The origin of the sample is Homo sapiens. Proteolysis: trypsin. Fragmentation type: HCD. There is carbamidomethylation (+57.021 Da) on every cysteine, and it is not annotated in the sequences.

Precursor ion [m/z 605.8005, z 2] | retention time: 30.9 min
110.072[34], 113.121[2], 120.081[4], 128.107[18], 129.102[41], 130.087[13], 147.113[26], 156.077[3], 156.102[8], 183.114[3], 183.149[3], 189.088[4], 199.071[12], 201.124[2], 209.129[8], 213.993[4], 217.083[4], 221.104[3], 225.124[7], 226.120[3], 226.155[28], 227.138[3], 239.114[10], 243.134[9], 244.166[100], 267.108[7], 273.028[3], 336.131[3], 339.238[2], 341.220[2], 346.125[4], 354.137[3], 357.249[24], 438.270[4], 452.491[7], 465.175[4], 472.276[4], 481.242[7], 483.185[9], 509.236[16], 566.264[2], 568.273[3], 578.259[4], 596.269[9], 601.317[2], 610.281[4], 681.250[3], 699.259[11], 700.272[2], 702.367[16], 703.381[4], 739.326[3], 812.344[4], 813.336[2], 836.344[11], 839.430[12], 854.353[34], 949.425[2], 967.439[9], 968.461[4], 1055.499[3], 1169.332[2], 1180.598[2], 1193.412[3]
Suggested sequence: [Acetyl]-LSEHTEDLPK, probability 99%
Molecular formula: C52H83N13O20; Calculated monoisotopic mass: 1209.5877 Da; Intensity explained: 82%; Organism: Homo sapiens; Measured neutral mass: 1209.586 Da; Order not fixed by the main ion series: none
Annotation: 147.113 y1 +K | 244.166 y2 +P | 357.249 y3 +L | 472.276 y4 +D | 601.317 y5 +E | 702.367 y6 +T | 839.430 y7 +H | 968.461 y8 +E | 1055.499 y9 +S | 156.102 b1 +[Acetyl]-L | 243.134 b2 +S | 509.236 b4 +EH | 610.281 b5 +T | 739.326 b6 +E | 854.353 b7 +D | 967.439 b8 +L | 129.102 y1-H2O | 130.087 y1-NH3 | 226.155 y2-H2O | 227.138 y2-NH3 | 339.238 y3-H2O | 225.124 b2-H2O | 836.344 b7-H2O | 949.425 b8-H2O | 128.107 a1 | 481.242 a4 | 189.088 int. SE-CO | 199.071 int. SE-H2O | 217.083 int. SE | 221.104 int. HT-H2O | 239.114 int. HT | 267.108 int. EH | 346.125 int. TED | 483.185 int. HTED | 110.072 Imm-H